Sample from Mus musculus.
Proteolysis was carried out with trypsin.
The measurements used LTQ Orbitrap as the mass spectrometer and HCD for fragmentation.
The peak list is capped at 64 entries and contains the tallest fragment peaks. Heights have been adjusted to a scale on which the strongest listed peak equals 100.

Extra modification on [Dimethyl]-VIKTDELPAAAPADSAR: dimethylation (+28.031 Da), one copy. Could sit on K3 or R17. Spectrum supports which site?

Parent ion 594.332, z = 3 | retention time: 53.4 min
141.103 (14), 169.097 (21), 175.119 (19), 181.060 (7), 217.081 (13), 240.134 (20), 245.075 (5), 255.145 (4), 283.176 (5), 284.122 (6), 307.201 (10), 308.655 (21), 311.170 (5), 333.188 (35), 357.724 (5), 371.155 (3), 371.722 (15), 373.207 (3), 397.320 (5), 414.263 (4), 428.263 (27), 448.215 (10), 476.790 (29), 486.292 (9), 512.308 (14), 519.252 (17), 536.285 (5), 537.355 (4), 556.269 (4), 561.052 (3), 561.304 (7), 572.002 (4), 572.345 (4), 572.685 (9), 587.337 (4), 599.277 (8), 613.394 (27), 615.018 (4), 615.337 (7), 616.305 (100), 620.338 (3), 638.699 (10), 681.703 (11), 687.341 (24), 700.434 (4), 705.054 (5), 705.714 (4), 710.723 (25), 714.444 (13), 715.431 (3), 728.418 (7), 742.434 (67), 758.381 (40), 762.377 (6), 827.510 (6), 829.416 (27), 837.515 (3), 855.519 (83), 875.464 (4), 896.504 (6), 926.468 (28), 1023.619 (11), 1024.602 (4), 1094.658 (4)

The ions y6 at 616.305, b6 at 742.434 and b7 at 855.519 fit K3 and not R17. The residue carrying it is K3: [Dimethyl]-VIK[Dimethyl]TDELPAAAPADSAR.

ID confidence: 90%
Matched peaks:
175.119,y1 +R
333.188,y3 +SA
448.215,y4 +D
519.252,y5 +A
616.305,y6 +P
308.655,y6 2+
687.341,y7 +A
758.381,y8 +A
829.416,y9 +A
926.468,y10 +P
397.320,b3 +[Dimethyl]-VIK[Dimethyl]
613.394,b5 +TD
307.201,b5 2+
742.434,b6 +E
371.722,b6 2+
855.519,b7 +L
428.263,b7 2+
476.790,b8 2+ +P
1023.619,b9 +A
512.308,b9 2+
1094.658,b10 +A
599.277,y6-NH3
837.515,b7-H2O
714.444,a6
141.103,int(PA-CO)
169.097,int(PA)
217.081,int(TD)
240.134,int(PAA)
245.075,int(DE)
284.122,int(PAD)
311.170,int(PAAA)
371.155,int(PADS)
373.207,int(K[Dimethyl]TD)
486.292,int(IK[Dimethyl]TD)